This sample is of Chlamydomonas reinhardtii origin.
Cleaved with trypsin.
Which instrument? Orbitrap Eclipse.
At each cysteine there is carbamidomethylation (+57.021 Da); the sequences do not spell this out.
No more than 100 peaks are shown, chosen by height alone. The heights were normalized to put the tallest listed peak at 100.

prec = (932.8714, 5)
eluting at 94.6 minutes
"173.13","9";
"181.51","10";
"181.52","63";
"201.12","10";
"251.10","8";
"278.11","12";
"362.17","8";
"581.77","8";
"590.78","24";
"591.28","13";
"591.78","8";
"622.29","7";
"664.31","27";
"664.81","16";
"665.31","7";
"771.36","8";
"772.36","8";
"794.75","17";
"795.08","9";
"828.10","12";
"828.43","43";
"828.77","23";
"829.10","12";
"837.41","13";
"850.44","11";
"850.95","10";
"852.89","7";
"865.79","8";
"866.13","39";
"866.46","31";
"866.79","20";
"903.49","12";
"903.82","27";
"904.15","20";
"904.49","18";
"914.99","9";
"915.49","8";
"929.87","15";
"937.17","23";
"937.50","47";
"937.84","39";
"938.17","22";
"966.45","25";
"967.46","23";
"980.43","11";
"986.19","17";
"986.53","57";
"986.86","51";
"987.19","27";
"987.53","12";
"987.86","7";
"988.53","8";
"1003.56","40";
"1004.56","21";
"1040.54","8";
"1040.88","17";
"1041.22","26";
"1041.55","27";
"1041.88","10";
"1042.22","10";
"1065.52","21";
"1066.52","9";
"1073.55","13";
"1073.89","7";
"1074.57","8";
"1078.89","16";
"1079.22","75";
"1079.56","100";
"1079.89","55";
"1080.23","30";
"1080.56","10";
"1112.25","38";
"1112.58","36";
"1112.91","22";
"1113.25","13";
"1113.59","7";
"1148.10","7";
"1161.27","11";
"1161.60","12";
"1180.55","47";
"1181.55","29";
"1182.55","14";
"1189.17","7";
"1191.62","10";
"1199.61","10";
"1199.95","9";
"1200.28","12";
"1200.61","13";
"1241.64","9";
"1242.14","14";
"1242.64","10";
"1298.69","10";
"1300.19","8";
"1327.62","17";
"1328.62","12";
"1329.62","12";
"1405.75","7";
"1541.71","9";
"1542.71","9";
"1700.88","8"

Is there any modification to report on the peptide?
The answer is no.

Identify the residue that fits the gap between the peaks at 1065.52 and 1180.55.
Delta = 115.03; match: aspartate (D) (residue mass 115.03).

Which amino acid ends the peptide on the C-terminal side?
Phenylalanine, symbol F.

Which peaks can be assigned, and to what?
1003.56 y9+, 850.44 y15++, 1241.64 y22++, 828.10 y22+++, 865.79 y23+++ +L, 903.49 y24+++ +L, 937.17 y25+++ +T, 986.19 y26+++ +F, 1040.54 y27+++ +Y, 1078.89 y28+++ +D, 201.12 b2+ +TV, 837.41 b7+, 966.45 b8+ +E, 1065.52 b9+ +V, 1180.55 b10+ +D, 590.78 b10++, 1327.62 b11+ +F, 664.31 b11++, 1541.71 b13+ +VD, 771.36 b13++, 852.89 b14++ +Y, 986.53 y9-NH3+, 581.77 b10-H2O++, 173.13 a2+, 362.17 int. VDF, 591.28 b10++ isotope, 591.78 b10++ 2nd isotope, 664.81 b11++ isotope, 665.31 b11++ 2nd isotope, 850.95 y15++ isotope, 903.82 y24+++ isotope, 904.15 y24+++ 2nd isotope, 904.49 y24+++ 3rd isotope, 937.50 y25+++ isotope, 937.84 y25+++ 2nd isotope, 938.17 y25+++ 3rd isotope, 967.46 b8+ isotope, 987.53 y9-NH3+ isotope, 988.53 y9-NH3+ 2nd isotope, 1004.56 y9+ isotope, 1040.88 y27+++ isotope, 1041.22 y27+++ 2nd isotope, 1041.55 y27+++ 3rd isotope, 1066.52 b9+ isotope, 1181.55 b10+ isotope, 1182.55 b10+ 2nd isotope, 1242.14 y22++ isotope, 1242.64 y22++ 2nd isotope, 1328.62 b11+ isotope, 1329.62 b11+ 2nd isotope, 1542.71 b13+ isotope

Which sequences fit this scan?
TVTRTDYEVDFVDYFTLLTSFATFKPDAYLHPEAVTAIRF, 0.99

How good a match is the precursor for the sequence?
The error is -0.2 ppm relative to the theoretical m/z of 932.8715.

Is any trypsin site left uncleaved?
The peptide has 2, after R4 and R39.

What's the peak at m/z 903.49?
The annotation at m/z 903.49 is y24+++, which stands for the last 24 residues (LLTSFATFKPDAYLHPEAVTAIRF), charge 3+.